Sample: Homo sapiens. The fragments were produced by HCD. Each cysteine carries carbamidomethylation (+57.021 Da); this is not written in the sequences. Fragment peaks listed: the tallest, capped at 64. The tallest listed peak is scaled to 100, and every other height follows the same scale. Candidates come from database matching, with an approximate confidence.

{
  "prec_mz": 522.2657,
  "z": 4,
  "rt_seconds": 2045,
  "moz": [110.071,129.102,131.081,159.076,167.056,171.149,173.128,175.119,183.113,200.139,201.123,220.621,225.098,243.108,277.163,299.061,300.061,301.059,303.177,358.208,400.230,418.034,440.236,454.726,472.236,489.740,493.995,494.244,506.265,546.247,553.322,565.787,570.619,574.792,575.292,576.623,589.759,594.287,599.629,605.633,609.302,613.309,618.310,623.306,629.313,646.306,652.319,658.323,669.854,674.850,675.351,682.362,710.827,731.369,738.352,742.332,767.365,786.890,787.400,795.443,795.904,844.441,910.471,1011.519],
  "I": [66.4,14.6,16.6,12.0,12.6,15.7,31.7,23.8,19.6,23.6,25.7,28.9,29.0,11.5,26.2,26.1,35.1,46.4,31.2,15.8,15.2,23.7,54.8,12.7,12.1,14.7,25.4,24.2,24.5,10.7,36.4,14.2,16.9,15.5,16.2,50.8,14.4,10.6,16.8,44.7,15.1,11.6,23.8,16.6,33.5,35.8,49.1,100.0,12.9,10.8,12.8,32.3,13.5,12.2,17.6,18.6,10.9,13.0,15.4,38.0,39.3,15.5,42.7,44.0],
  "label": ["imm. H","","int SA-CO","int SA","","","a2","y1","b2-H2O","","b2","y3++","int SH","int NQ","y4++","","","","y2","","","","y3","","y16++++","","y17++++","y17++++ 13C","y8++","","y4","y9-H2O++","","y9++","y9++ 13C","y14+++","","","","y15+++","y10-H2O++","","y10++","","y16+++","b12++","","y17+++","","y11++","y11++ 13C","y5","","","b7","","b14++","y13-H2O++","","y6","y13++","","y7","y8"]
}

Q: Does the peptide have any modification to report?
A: No, there is none to report.

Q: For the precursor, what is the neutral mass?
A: By the relation M = (m/z − 1.00728) × 4, M is 2085.034 Da.

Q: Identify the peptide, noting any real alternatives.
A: LSASHNQLSHTDLELHQR - near certain, 99%